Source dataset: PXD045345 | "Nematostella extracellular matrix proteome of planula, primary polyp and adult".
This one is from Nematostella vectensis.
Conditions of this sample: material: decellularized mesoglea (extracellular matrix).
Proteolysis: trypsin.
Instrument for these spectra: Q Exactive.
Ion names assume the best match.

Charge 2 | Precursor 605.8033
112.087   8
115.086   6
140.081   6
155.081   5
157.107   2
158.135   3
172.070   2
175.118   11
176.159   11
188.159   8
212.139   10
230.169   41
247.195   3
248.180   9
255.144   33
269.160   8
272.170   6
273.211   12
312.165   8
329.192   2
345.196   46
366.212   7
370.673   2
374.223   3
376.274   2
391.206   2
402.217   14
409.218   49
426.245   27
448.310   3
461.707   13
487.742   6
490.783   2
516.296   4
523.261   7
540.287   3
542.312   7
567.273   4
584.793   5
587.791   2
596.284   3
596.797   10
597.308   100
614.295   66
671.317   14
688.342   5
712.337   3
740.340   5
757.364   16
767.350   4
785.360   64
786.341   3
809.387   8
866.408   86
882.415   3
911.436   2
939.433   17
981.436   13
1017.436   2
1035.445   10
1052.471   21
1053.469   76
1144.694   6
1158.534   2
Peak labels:
- 175.118: y1
- 272.170: y2
- 329.192: y3
- 426.245: y4
- 540.287: y5
- 597.308: y6
- 712.337: y7
- 809.387: y8
- 866.408: y9
- 345.196: b1
- 402.217: b2
- 614.295: b4
- 671.317: b5
- 785.360: b6
- 882.415: b7
- 939.433: b8
- 157.107: y1-H2O
- 255.144: y2-NH3
- 312.165: y3-NH3
- 409.218: y4-NH3
- 523.261: y5-NH3
- 596.284: b4-H2O
- 767.350: b6-H2O
- 374.223: a2
- 757.364: a6
- 911.436: a8
- 596.797: parent-H2O++
- 155.081: GP internal
- 172.070: GN internal
- 112.087: imm(R-NH3)
- 230.169: whole tag
Candidate peptides:
1. [TMT6plex]-DGPDGNPGPR (firm)
Modified residues: a TMT 6/10/11-plex tag on the N-terminus | Molecular formula: C47[13C]4H80N15[15N]O18 | Monoisotopic mass: 1209.5941 Da | Precursor mass error: -1.7 ppm | Intensity explained: 71% | Backbone bonds with an ion: 9 of 9 | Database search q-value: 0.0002 | Organism: Nematostella vectensis | Stretches of unproven order: none